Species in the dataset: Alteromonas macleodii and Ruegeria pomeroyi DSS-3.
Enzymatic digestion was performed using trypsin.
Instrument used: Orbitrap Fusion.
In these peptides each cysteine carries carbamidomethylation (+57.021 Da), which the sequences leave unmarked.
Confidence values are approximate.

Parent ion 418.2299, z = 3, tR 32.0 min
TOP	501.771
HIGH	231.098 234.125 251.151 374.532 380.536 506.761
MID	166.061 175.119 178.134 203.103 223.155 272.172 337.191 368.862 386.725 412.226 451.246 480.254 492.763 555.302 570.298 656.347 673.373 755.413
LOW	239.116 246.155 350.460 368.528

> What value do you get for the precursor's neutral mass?
1251.668 Da; that is (m/z − 1.00728) times 3.

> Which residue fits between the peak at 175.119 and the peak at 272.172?
A residue mass of 97.053, that of proline (P), matches the observed gap of 97.053.

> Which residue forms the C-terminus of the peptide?
Arginine (R)

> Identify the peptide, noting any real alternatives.
1. LHTEVTGSRPR	confident, 99%

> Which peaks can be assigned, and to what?
y1 at 175.119 | y2 at 272.172 | y6 at 673.373 | y6 2+ at 337.191 | y7 2+ at 386.725 | y8 2+ at 451.246 | y9 2+ at 501.771 | y10 2+ at 570.298 | y10 3+ at 380.536 | b2 at 251.151 | y5-NH3 at 555.302 | y6-NH3 at 656.347 | y7-NH3 at 755.413 | y9-H2O 2+ at 492.763 | a2 at 223.155 | precursor-H2O 3+ at 412.226 | internal TE-CO at 203.103 | internal TE at 231.098 | internal HT at 239.116